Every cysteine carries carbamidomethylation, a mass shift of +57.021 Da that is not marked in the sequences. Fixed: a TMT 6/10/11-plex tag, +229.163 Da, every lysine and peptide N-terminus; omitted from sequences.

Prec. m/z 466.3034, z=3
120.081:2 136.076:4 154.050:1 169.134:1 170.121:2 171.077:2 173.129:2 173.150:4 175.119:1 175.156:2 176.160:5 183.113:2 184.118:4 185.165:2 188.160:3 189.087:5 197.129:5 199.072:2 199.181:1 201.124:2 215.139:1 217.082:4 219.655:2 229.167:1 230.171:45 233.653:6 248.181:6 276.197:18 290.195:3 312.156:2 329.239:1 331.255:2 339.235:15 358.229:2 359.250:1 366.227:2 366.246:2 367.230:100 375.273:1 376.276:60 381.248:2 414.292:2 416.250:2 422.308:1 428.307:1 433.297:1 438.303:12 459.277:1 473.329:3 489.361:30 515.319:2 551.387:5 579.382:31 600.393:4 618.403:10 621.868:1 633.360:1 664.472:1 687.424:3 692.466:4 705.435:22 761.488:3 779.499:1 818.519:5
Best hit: HVILSEIK, 99%
Mods: only the fixed ones | Molecular formula: C59[13C]8H115N13[15N]2O16 | Calculated mass: 1395.8855 Da | Mass error: +2.0 ppm | Share of listed intensity explained: 81% | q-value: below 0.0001 | Source protein: Ribosome quality control complex subunit TCF25 (Tcf25, Q8R3L2) | Residues: 558-565 | Taxon: Mus musculus | Residues the ladder does not order: none
Annotation:
int(LS-CO): 173.129
int(LS-H2O): 183.113
b1 2+: 184.118
int(SE-CO): 189.087
int(SE-H2O): 199.072
int(LS): 201.124
int(SE): 217.082
whole tag: 230.171
b2 2+: 233.653
b3 2+: 290.195
a1: 339.235
y1-NH3: 359.250
b1: 367.230
y1: 376.276
b5-H2O 2+: 381.248
a2: 438.303
y2: 489.361
a3: 551.387
b3: 579.382
y3-H2O: 600.393
y3: 618.403
a4: 664.472
y4-H2O: 687.424
b4: 692.466
y4: 705.435
b5-H2O: 761.488
b5: 779.499
y5: 818.519

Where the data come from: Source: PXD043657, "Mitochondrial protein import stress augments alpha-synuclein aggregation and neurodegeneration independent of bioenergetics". The material is from Mus musculus. Conditions of this sample: material: spinal cord, Triton X-100 insoluble fraction; extract: 0.5% Triton X-100 insoluble fraction. Digestion of the proteins employed trypsin. Acquisition instrument: Orbitrap Fusion Lumos.